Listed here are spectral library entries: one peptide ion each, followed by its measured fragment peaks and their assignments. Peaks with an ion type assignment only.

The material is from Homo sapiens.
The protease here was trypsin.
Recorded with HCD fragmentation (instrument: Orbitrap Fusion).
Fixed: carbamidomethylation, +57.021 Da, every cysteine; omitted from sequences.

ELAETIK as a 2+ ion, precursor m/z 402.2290
129.10 <63> (y1-H2O)
130.09 <50> (y1-NH3)
147.11 <98> (y1)
215.14 <63> (a2)
225.12 <12> (b2-H2O)
260.20 <31> (y2)
284.12 <35> (internal-AET-H2O)
302.13 <47> (internal-AET)
314.17 <14> (b3)
361.24 <49> (y3)
472.28 <31> (y4-H2O)
490.29 <30> (y4)
543.31 <17> (y5-H2O)
561.32 <100> (y5)
Conf.: 99%

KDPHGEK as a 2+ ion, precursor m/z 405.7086
129.10 <100> (y1-H2O)
147.11 <38> (y1)
333.17 <34> (y3)
470.24 <40> (y4)
549.28 <46> (y5-H2O)
567.29 <91> (y5)
Conf.: 98%

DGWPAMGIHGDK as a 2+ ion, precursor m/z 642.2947
129.10 <3> (y1-H2O)
130.09 <2> (y1-NH3)
141.10 <6> (internal-PA-CO)
147.11 <4> (y1)
159.09 <100> (W immonium)
169.10 <9> (internal-PA)
195.09 <3> (internal-HG)
244.11 <3> (internal-GW)
300.14 <2> (internal-PAM)
310.11 <3> (internal-HGD)
319.16 <7> (y3)
331.14 <2> (a3)
341.12 <4> (b3-H2O)
357.16 <5> (internal-PAMG)
359.14 <6> (b3)
438.21 <5> (y4-H2O)
454.23 <1> (y9-H2O++)
456.22 <27> (y4)
463.23 <26> (y9++)
470.24 <4> (internal-PAMGI)
547.76 <2> (y10-NH3++)
569.30 <3> (y5)
607.30 <12> (internal-PAMGIH)
626.33 <18> (y6)
739.36 <1> (y7-H2O)
757.36 <27> (y7)
828.40 <28> (y8)
907.45 <8> (y9-H2O)
925.46 <100> (y9)
Conf.: 99%

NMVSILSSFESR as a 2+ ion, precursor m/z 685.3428
120.08 <14> (F immonium)
175.12 <7> (y1)
218.10 <29> (a2)
246.09 <32> (b2)
262.15 <14> (y2)
328.13 <6> (b3-NH3)
345.16 <27> (b3)
414.18 <12> (b4-H2O)
625.29 <11> (y5)
712.33 <45> (y6)
825.41 <55> (y7)
938.50 <21> (y8)
1025.53 <100> (y9)
1124.59 <40> (y10)
Conf.: 99%

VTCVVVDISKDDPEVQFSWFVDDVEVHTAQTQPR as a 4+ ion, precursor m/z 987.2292
120.08 <18> (F immonium)
133.04 <14> (C(cam) immonium)
159.09 <24> (W immonium)
173.13 <15> (a2)
201.12 <18> (b2)
227.10 <13> (internal-PE)
232.11 <21> (internal-CV-CO)
260.11 <17> (internal-CV)
272.17 <21> (y2)
274.12 <11> (internal-SW)
326.17 <10> (internal-PEV)
343.14 <47> (b3-H2O)
359.18 <16> (internal-CVV)
361.15 <42> (b3)
421.19 <11> (internal-FSW)
432.23 <10> (a4)
460.22 <53> (b4)
501.28 <14> (y4)
531.30 <11> (a5)
541.28 <12> (b5-H2O)
559.29 <43> (b5)
629.34 <21> (y5)
633.34 <17> (y11++)
658.36 <14> (b6)
690.85 <13> (y12++)
700.37 <38> (y6)
748.36 <15> (y13++)
748.86 <17> (y13++ 13C)
797.89 <32> (y14++)
801.42 <62> (y7)
871.43 <62> (y15++)
938.48 <100> (y8)
964.47 <28> (y16++)
964.97 <40> (y16++ 13C)
999.47 <27> (y17-NH3++)
1007.99 <49> (y17++)
1037.56 <29> (y9)
1081.52 <40> (y18++)
1145.54 <11> (y19++)
1166.59 <41> (y10)
1265.67 <13> (y11)
1308.12 <15> (y22++)
1308.63 <36> (y22++ 13C)
1331.65 <25> (b12)
1380.68 <20> (y12)
1495.71 <25> (y13)
1594.78 <11> (y14)
Conf.: 99%